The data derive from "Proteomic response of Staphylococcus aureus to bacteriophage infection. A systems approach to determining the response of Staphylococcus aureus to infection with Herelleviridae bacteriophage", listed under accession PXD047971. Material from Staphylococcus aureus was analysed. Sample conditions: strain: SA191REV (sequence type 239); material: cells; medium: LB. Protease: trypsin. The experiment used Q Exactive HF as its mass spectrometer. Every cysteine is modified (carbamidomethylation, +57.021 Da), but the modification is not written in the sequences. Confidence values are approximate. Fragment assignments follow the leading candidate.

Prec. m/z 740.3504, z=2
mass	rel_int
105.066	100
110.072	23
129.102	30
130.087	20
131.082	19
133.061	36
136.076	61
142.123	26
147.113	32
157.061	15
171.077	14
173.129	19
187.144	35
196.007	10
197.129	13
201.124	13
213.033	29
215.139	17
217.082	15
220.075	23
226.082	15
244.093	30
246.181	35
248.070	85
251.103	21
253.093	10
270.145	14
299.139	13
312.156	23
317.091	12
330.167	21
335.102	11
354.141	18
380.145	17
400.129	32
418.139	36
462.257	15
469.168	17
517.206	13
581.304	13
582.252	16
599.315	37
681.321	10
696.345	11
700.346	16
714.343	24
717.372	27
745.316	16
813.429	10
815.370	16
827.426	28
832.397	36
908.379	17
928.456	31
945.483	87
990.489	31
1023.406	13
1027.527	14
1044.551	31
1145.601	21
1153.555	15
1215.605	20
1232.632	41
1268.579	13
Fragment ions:
133.061 y1 +N
717.372 y6
832.397 y7 +D
945.483 y8 +I
1044.551 y9 +V
1145.601 y10 +T
1232.632 y11 +S
248.070 b2 +SC
335.102 b3 +S
700.346 y6-NH3
815.370 y7-NH3
928.456 y8-NH3
1027.527 y9-NH3
1215.605 y11-NH3
317.091 b3-H2O
418.139 b4-H2O
517.206 b5-H2O
745.316 b7-H2O
220.075 a2
Match: SCSTVIDRPMTVN, very strong
Molecular formula: C59H102N18O22S2; Calculated mass: 1478.6857 Da; Intensity explained: 36%; Source protein: Putative formate dehydrogenase SAV2309 (SAV2309, Q931G2); Position in protein: 62-74; Organism: Staphylococcus aureus; Precursor neutral mass: 1478.686 Da; Peptide ends: one end was not made by the enzyme; Stretches of unproven order: S1-C2, R8-V12